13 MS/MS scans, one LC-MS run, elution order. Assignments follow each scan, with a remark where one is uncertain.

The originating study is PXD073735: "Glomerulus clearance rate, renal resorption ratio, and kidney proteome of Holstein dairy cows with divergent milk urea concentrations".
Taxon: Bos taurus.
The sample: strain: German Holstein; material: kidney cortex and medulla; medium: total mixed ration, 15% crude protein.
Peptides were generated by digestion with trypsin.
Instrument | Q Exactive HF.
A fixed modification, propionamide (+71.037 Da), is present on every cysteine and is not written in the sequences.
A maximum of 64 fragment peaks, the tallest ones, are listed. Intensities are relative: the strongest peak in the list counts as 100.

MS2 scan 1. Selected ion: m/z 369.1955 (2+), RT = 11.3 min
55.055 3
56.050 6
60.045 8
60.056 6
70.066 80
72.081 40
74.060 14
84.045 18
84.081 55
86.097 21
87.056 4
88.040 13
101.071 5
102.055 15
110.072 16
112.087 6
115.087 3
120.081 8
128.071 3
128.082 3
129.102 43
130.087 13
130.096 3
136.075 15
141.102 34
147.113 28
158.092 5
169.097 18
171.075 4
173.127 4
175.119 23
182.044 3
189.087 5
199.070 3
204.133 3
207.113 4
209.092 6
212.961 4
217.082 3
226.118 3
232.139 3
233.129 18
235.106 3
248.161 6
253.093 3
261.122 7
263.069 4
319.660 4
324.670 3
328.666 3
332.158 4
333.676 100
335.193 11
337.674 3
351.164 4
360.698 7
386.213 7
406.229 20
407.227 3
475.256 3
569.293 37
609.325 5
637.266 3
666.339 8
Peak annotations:
147.113  y1 +K
248.161  y2 +T
335.193  y3 +S
406.229  y4 +A
569.293  y5 +Y
666.339  y6 +P
333.676  y6++
169.097  b2 +AP
332.158  b3 +Y
129.102  y1-H2O
130.087  y1-NH3
324.670  y6-H2O++
141.102  a2
171.075  ST-H2O internal
189.087  ST internal
207.113  YA-CO internal
233.129  PY-CO internal
235.106  YA internal
261.122  PY internal
60.045  immonium S
70.066  immonium P
74.060  immonium T
84.081  immonium K-NH3
136.075  immonium Y
Best candidate: APYASTK
How sure: firm
Intensity explained: 66% | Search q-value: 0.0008 | Precursor neutral mass: 736.376 Da

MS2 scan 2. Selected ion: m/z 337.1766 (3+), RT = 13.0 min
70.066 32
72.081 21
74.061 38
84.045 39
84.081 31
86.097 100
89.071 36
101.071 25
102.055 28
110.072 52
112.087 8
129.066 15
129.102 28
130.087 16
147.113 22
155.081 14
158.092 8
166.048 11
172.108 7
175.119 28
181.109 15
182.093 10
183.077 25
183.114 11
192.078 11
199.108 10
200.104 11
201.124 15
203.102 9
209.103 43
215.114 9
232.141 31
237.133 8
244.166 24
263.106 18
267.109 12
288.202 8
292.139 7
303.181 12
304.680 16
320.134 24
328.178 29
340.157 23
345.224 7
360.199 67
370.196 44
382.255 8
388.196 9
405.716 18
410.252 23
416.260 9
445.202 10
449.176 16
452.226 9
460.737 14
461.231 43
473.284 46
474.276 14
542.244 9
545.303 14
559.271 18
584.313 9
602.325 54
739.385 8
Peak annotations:
175.119  y1 +R
232.141  y2 +G
303.181  y3 +A
360.199  y4 +G
473.284  y5 +L
602.325  y6 +E
739.385  y7 +H
370.196  y7++
405.716  y8++ +A
200.104  b2 +AQ
158.092  y1-NH3
215.114  y2-NH3
584.313  y6-H2O
460.737  y9-H2O++
461.231  y9-NH3++
182.093  b2-H2O
183.077  b2-NH3
172.108  a2
129.066  GA internal
181.109  AH-CO internal
209.103  AH internal
267.109  HE internal
84.045  immonium E-H2O
86.097  immonium L/I
101.071  immonium Q
102.055  immonium E
110.072  immonium H
112.087  immonium R-NH3
Best candidate: AQAHELGAGR
How sure: firm
Intensity explained: 56% | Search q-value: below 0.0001 | Precursor neutral mass: 1008.508 Da

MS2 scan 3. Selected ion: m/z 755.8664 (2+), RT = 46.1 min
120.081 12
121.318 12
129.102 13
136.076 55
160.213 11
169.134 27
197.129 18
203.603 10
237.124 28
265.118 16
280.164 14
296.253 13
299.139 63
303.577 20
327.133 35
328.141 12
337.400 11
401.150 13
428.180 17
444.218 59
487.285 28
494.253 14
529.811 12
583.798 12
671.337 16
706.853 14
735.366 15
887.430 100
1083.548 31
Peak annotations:
487.285  y5
887.430  y8 +PCE
444.218  y8++
1083.548  y10 +PV
327.133  b2 +YY
428.180  b3 +T
129.102  y1-H2O
583.798  y11-H2O++
299.139  a2
169.134  PV-CO internal
197.129  PV internal
237.124  YT-CO internal
265.118  YT internal
401.150  PCE internal
136.076  immonium Y
Best candidate: YYTPVPCEPATAK
How sure: good
Intensity explained: 74% | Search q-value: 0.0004 | Precursor neutral mass: 1509.718 Da

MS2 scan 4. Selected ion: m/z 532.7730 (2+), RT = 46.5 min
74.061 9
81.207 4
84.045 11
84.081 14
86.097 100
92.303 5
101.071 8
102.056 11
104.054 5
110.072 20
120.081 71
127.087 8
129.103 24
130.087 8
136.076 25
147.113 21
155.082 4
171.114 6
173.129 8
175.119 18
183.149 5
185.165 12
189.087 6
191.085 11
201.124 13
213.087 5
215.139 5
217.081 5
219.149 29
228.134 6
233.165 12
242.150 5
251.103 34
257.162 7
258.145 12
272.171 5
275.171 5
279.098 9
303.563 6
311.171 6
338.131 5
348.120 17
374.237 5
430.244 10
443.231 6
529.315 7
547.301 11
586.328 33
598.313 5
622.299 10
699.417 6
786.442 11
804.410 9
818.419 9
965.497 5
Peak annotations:
175.119  y1 +R
272.171  y2 +P
430.244  y4 +AS
529.315  y5 +V
586.328  y6 +G
699.417  y7 +L
786.442  y8 +S
279.098  b2 +DY
348.120  b3-H2O
251.103  a2
338.131  a3
228.134  GVA internal
258.145  SLG internal
86.097  immonium L/I
136.076  immonium Y
Best candidate: DYSLGVASPR
How sure: firm
Intensity explained: 41% | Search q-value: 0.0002 | Precursor neutral mass: 1063.531 Da

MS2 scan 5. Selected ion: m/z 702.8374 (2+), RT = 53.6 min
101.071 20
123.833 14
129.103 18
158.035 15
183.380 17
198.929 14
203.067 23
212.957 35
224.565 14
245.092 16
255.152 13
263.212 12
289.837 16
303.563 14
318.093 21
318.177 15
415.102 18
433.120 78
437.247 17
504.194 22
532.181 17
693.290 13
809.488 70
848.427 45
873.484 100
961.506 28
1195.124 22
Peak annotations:
318.177  y3 +GNK
873.484  y8
437.247  y8++
203.067  b2 +DS
318.093  b3 +D
433.120  b4 +D
129.103  y1-H2O
809.488  y8-CH4SO
Best candidate: DSDDVPM(ox)VLVGNK
How sure: good
Intensity explained: 48% | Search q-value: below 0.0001 | Precursor neutral mass: 1403.660 Da

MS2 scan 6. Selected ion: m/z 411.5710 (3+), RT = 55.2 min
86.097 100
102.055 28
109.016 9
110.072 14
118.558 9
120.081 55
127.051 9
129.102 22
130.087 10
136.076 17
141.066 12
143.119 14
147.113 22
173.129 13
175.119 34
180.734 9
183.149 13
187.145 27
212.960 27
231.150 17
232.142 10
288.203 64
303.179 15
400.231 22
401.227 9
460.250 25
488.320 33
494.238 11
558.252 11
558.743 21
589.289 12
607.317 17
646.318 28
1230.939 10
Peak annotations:
175.119  y1 +R
288.203  y2 +I
460.250  y4 +GD
589.289  y5 +E
646.318  y6 +G
488.320  b4
86.097  immonium L/I
102.055  immonium E
120.081  immonium F
Best candidate: KVLFVGEGDIR
How sure: firm
Intensity explained: 51% | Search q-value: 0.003 | Precursor neutral mass: 1231.691 Da

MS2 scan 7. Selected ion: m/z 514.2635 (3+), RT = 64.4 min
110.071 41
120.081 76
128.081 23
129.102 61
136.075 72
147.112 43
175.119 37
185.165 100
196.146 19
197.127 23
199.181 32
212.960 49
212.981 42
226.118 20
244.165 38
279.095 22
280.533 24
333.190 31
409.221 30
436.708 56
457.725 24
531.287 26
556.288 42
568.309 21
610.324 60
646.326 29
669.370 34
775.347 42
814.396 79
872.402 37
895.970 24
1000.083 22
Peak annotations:
175.119  y1 +R
531.287  y4 +ENL
646.326  y5 +D
775.347  y6 +E
872.402  y7 +P
436.708  y7++
409.221  b4
556.288  b5 +F
669.370  b6 +L
110.071  immonium H
120.081  immonium F
Best candidate: THGLFLPEDENLR
How sure: firm
Intensity explained: 35% | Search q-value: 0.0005 | Precursor neutral mass: 1539.769 Da

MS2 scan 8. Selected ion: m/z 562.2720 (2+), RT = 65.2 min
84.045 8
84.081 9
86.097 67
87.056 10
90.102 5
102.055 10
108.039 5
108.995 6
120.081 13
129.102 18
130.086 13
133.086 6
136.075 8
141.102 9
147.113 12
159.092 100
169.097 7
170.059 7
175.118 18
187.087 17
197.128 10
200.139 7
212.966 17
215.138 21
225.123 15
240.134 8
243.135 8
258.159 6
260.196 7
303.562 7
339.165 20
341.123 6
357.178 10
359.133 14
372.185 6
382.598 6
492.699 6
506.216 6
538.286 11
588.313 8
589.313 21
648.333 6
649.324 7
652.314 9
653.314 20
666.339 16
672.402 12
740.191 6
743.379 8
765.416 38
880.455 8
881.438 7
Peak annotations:
147.113  y1 +K
260.196  y2 +I
538.286  y4 +DY
666.339  y5 +Q
765.416  y6 +V
359.133  b3 +DGW
129.102  y1-H2O
130.086  y1-NH3
648.333  y5-H2O
649.324  y5-NH3
341.123  b3-H2O
84.045  immonium Q-NH3
84.081  immonium K-NH3
86.097  immonium L/I
136.075  immonium Y
159.092  immonium W
Best candidate: DGWVQDYIK
How sure: firm
Intensity explained: 48% | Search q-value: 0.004 | Precursor neutral mass: 1122.529 Da

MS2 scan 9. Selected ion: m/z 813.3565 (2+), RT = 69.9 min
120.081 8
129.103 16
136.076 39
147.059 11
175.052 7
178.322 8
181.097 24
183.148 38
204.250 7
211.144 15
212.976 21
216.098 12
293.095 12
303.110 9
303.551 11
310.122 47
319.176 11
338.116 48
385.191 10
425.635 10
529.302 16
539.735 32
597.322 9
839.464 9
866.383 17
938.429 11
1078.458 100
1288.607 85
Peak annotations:
319.176  y3 +SGR
866.383  y7
1078.458  y9 +PD
539.735  y9++
1288.607  y11 +PI
338.116  b2 +YC
310.122  a2
183.148  PI-CO internal
211.144  PI internal
385.191  CPI internal
136.076  immonium Y
Best candidate: YCPIPDMLCESGR
How sure: good
Intensity explained: 69% | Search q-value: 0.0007 | Precursor neutral mass: 1624.698 Da

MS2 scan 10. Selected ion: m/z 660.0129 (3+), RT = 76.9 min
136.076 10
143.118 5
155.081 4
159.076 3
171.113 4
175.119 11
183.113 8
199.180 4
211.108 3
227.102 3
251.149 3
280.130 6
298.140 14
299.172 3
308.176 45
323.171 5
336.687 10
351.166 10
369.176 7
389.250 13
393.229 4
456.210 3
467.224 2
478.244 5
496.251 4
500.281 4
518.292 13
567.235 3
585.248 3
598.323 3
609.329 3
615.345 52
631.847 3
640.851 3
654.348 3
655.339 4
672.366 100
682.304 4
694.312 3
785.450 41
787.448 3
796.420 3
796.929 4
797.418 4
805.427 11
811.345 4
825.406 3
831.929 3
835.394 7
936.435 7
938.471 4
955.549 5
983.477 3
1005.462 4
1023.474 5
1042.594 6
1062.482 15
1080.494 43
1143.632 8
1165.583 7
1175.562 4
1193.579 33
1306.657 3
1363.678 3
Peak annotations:
175.119  y1 +R
389.250  y3 +TL
518.292  y4 +E
615.345  y5 +P
308.176  y5++
672.366  y6 +G
336.687  y6++
785.450  y7 +L
393.229  y7++
955.549  y9 +GI
1042.594  y10 +S
1143.632  y11 +T
640.851  y12++ +H
805.427  y15++ +SEL
211.108  b2 +(pyro)-QV
298.140  b3 +S
369.176  b4 +A
456.210  b5 +S
585.248  b6 +E
835.394  b8 +LH
936.435  b9 +T
1023.474  b10 +S
1080.494  b11 +G
1193.579  b12 +I
1306.657  b13 +L
1363.678  b14 +G
500.281  y4-H2O
598.323  y5-NH3
299.172  y5-H2O++
655.339  y6-NH3
631.847  y12-H2O++
796.420  y15-H2O++
280.130  b3-H2O
351.166  b4-H2O
567.235  b6-H2O
1005.462  b10-H2O
1062.482  b11-H2O
1175.562  b12-H2O
183.113  a2
1165.583  a12
143.118  GI-CO internal
155.081  GP internal
159.076  SA internal
171.113  GI internal
227.102  PE internal
251.149  LH internal
467.224  SELH internal
Best candidate: (pyro)-QVSASELHTSGILGPETLR
How sure: firm
Intensity explained: 89% | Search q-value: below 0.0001 | Precursor neutral mass: 1977.017 Da

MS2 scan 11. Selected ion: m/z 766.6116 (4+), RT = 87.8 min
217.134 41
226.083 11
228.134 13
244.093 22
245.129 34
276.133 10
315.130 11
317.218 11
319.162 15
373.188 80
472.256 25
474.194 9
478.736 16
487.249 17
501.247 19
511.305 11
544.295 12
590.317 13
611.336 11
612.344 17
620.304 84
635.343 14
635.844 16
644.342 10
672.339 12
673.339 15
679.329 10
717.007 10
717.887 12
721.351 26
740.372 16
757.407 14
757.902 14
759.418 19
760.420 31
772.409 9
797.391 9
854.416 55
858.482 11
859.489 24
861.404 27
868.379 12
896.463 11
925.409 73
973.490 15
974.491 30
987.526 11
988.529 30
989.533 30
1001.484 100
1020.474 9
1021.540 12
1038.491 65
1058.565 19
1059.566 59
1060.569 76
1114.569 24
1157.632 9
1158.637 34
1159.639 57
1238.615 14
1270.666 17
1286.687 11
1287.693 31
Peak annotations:
319.162  y3 +GDK
620.304  y6 +PGF
721.351  y7 +T
925.409  y9 +GM(ox)
1038.491  y10 +L
1238.615  y12 +SI
611.336  b6
740.372  b7 +E
854.416  b8 +N
1001.484  b9 +F
501.247  b9++
1114.569  b10 +I
679.329  b12++ +NE
974.491  y10-CH4SO
1020.474  y10-H2O
973.490  a9
315.130  NEA internal
Best candidate: GVFHGIENFINEASYM(ox)SILGM(ox)TPGFGDK
How sure: good
Intensity explained: 36% | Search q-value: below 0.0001 | Precursor neutral mass: 3062.417 Da

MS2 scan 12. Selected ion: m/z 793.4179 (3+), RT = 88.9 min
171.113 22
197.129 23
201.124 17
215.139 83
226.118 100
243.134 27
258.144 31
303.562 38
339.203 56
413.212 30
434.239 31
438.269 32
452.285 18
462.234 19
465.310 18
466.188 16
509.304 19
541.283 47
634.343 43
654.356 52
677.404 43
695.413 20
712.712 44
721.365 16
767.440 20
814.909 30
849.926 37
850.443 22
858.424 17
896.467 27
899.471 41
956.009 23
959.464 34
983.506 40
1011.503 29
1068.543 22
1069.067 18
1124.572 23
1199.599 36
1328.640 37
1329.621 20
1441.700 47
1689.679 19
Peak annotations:
413.212  y3 +HEK
541.283  y4 +Q
654.356  y5 +L
767.440  y6 +I
896.467  y7 +E
983.506  y8 +S
1199.599  y10 +SE
1328.640  y11 +E
1441.700  y12 +I
721.365  y12++
849.926  y15++ +ASV
899.471  y16++ +V
956.009  y17++ +L
1068.543  y19++ +PQ
712.712  y19+++
243.134  b2 +EL
258.144  y2-H2O
1011.503  y18-NH3++
215.139  a2
171.113  VA internal
226.118  PQ internal
339.203  LPQ internal
438.269  PQLV internal
452.285  LPQL internal
509.304  PQLVA internal
Best candidate: ELPQLVASVIESESEILQHEK
How sure: firm
Intensity explained: 68% | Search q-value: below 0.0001 | Precursor neutral mass: 2377.232 Da

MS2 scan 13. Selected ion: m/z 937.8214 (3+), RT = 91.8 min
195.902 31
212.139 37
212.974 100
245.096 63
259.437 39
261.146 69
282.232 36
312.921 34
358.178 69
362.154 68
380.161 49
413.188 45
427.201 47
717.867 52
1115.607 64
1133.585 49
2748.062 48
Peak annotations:
261.146  y2 +LE
1115.607  y10
380.161  b3 +MTF
362.154  b3-H2O
358.178  PM(ox)L internal
Best candidate: MTFLPTMVVLSTMMLPLTPM(ox)LSVLE
How sure: tentative
Precursor neutral mass: 2810.442 Da